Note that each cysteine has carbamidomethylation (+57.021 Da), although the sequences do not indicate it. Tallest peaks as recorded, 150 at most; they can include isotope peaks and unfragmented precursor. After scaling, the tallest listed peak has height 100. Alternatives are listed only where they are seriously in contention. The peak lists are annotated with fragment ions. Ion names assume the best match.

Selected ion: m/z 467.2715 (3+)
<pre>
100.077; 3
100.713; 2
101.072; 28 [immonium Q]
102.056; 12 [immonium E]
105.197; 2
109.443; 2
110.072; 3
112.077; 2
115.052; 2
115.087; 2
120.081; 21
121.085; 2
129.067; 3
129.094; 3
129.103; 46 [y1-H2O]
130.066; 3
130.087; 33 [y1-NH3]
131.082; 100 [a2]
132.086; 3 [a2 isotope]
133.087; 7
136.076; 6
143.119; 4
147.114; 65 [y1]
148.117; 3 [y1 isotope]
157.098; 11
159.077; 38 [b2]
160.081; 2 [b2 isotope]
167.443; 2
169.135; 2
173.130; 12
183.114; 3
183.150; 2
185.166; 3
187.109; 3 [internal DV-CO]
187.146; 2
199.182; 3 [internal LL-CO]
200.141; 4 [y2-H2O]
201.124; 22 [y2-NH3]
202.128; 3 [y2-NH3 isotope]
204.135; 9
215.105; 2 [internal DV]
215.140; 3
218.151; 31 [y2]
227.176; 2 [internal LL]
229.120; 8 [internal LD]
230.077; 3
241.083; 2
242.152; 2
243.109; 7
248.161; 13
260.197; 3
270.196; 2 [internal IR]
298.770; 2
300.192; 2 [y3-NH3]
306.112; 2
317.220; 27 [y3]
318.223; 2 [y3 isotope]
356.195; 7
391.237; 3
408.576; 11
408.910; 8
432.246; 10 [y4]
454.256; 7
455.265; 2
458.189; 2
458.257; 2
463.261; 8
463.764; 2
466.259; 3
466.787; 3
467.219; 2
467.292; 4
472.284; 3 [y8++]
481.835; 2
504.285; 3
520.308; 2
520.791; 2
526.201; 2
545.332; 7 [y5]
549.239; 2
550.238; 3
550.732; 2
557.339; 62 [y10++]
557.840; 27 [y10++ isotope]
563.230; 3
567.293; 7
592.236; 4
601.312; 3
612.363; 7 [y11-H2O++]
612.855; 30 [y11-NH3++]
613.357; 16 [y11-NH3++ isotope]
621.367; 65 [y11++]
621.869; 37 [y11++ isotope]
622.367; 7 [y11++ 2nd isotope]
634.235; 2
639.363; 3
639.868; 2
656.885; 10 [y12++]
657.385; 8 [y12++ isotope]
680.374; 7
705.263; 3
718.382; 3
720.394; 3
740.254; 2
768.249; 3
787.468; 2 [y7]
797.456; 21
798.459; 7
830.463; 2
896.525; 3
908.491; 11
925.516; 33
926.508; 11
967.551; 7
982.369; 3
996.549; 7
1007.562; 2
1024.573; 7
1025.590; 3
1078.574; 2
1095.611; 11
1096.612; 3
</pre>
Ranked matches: {"SAQGIRELLDVAK": "99%"}
PTMs: none
Chemical formula: C60H106N18O20
Mass error: +6.8 ppm
Share of listed intensity explained: 64%
Backbone bonds with an ion: 10 of 12
Order not shown by the fragments: G4-I5, E7-L8

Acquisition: The biological material was derived from Homo sapiens. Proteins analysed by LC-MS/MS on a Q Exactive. Recorded for this sample: method: Q Exactive, LC-MS/MS. Digest: trypsin. Fragmentation: HCD.